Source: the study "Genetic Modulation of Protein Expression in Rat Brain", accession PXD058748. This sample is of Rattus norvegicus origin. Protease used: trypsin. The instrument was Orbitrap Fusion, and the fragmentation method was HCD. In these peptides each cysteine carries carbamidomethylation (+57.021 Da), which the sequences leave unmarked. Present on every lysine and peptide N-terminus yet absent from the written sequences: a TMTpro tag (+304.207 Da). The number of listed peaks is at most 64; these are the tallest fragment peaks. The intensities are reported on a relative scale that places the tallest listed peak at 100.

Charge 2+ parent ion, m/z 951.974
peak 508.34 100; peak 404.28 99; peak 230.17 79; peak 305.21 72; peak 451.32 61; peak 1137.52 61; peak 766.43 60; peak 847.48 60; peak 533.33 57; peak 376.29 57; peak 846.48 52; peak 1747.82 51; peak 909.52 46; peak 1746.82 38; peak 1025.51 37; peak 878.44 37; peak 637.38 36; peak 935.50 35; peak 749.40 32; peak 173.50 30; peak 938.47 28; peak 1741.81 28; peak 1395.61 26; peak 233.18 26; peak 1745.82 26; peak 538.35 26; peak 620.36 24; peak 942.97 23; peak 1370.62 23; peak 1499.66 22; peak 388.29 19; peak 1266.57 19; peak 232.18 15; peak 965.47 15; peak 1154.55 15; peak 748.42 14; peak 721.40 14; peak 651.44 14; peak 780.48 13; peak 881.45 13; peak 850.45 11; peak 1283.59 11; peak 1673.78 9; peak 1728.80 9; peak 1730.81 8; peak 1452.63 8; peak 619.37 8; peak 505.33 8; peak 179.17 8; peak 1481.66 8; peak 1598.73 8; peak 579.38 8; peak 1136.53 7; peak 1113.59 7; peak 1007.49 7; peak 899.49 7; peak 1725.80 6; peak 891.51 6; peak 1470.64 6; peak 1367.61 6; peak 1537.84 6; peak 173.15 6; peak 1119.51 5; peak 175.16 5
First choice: VESEESGDEEGK (near certain)
PTMs: only the fixed ones | Matched intensity: 61% | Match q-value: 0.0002
Annotation:
- 508.34: y2+
- 404.28: b1+
- 305.21: tag ion
- 451.32: y1+
- 1137.52: b8+
- 766.43: y4+
- 533.33: b2+
- 376.29: a1+
- 1025.51: y7+
- 878.44: b5+
- 637.38: y3+
- 749.40: b4+
- 938.47: y6+
- 1395.61: b10+
- 620.36: b3+
- 942.97: precursor-H2O++
- 1370.62: y10+
- 1499.66: y11+
- 1266.57: b9+
- 965.47: b6+
- 1154.55: y8+
- 748.42: y4-H2O+
- 721.40: a4+
- 881.45: y5+
- 850.45: a5+
- 1283.59: y9+
- 1452.63: b11+
- 619.37: y3-H2O+
- 505.33: a2+
- 1481.66: y11-H2O+
- 1136.53: y8-H2O+
- 1007.49: y7-H2O+
- 1367.61: a10+
- 1119.51: b8-H2O+